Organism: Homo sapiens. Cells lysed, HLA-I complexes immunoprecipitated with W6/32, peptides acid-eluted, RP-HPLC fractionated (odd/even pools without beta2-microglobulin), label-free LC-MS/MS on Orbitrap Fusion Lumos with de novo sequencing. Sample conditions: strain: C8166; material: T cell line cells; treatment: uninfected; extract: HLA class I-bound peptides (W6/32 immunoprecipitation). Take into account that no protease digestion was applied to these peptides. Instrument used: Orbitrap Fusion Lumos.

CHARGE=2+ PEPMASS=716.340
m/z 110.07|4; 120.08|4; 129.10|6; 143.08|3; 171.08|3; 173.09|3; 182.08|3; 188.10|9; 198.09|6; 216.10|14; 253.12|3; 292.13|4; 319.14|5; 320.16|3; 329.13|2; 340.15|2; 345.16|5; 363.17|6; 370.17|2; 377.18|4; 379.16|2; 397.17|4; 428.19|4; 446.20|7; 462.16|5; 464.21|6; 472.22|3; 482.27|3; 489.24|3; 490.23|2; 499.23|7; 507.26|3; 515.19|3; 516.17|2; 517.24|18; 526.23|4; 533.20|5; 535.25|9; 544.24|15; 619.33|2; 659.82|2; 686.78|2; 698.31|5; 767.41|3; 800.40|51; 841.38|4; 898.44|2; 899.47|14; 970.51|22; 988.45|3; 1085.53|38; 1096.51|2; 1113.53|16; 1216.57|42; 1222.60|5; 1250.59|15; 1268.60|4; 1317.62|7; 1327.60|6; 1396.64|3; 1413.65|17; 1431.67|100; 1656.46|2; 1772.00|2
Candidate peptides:
* NTMDAVPRIDHY (confidence 0.99)
Formula: C61H94N18O20S; Calculated monoisotopic mass: 1430.6612 Da; Backbone bonds with an ion: 8 of 11; Species: Homo sapiens
Marked peaks: 110.07 (Imm-H) | 182.08 (y1) | 188.10 (a2) | 198.09 (b2-H2O) | 216.10 (b2) | 319.14 (y2) | 329.13 (b3-H2O) | 462.16 (b4) | 482.27 (internal PRID) | 515.19 (b5-H2O) | 516.17 (b5-NH3) | 533.20 (b5) | 619.33 (internal PRIDH) | 800.40 (y6) | 899.47 (y7) | 970.51 (y8) | 1085.53 (y9) | 1096.51 (b10-NH3) | 1113.53 (b10) | 1216.57 (y10) | 1222.60 (a11) | 1250.59 (b11) | 1317.62 (y11) | 1431.67 (precursor)